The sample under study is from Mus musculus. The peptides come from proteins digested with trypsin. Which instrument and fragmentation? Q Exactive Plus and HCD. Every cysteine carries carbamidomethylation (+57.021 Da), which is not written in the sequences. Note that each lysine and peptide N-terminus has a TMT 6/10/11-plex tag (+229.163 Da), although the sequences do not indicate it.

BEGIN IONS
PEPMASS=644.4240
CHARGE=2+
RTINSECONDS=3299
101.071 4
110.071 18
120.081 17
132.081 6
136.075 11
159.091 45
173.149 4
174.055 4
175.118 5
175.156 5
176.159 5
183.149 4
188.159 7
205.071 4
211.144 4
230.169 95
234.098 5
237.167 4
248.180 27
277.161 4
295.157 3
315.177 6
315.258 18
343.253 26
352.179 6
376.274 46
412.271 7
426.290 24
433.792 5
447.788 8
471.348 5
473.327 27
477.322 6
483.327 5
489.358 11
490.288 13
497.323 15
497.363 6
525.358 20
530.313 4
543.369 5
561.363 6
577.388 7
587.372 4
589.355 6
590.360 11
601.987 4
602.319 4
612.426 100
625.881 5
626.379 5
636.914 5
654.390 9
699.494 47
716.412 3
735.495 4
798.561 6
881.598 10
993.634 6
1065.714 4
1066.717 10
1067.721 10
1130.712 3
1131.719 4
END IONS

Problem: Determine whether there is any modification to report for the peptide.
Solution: Yes (oxidation on M2).

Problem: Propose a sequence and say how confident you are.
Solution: LM[+15.9949]VPLLK (confidence 99%)

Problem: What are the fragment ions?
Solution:
612.426	p-64^2
230.169	tag ion
699.494	y4
376.274	y1
343.253	b1
426.290	b2-64
525.358	b3-64
315.258	a1
490.288	b2
489.358	y2
881.598	y6-64
561.363	a3
589.355	b3
798.561	y5
471.348	y2-18
735.495	b5-64

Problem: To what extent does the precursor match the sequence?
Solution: The theoretical value, m/z 644.4274, yields a relative error of -5.2 ppm.

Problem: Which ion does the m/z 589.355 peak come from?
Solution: m/z 589.355, ion b3, the first 3 residues (LMV), charge 1+.

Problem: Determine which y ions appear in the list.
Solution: y1, y2, y4 and y5.